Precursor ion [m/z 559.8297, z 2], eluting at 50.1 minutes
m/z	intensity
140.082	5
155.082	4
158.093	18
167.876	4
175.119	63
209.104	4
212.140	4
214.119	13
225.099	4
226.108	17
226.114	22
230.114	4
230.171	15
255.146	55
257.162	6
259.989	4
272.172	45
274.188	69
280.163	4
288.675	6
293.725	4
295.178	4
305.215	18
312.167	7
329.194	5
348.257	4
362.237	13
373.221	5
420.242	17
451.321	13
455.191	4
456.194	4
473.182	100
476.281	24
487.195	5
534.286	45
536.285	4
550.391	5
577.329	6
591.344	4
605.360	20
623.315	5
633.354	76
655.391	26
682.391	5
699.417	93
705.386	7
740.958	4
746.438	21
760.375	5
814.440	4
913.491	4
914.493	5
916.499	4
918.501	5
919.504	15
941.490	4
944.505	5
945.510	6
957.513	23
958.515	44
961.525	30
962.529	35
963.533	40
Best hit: (+304.21)-DNVITPR (good, 95%)
Modifications: a TMTpro tag on the N-terminus | Formula: C42[13C]7H84N12[15N]2O15 | Precursor mass error: +2.9 ppm | Backbone bonds with an ion: 6 of 6 | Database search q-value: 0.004 | Species: Rattus norvegicus | Measured neutral mass: 1117.645 Da
Peak identities: {"699.417": "y(6)", "633.354": "b(3)", "175.119": "y(1)", "255.146": "y(2)-NH3", "272.172": "y(2)", "534.286": "b(2)", "746.438": "b(4)", "605.360": "a(3)", "158.093": "y(1)-NH3", "305.215": "whole tag", "420.242": "b(1)", "214.119": "int(NV)", "373.221": "y(3)", "682.391": "y(6)-NH3"}
Apparently also in the isolation window: (+304.21)-GNTQAAAHSFDVR (3+), giving y(2) 274.188, b(2) 476.281, y(4) 536.285, b(3) 577.329, y(5) 623.315, b(4) 705.386, y(6) 760.375, b(7) 918.501

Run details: Sample from Rattus norvegicus. Experimental condition: material: whole brain. enzyme=trypsin. Precursors were fragmented using HCD; instrument: Orbitrap Fusion.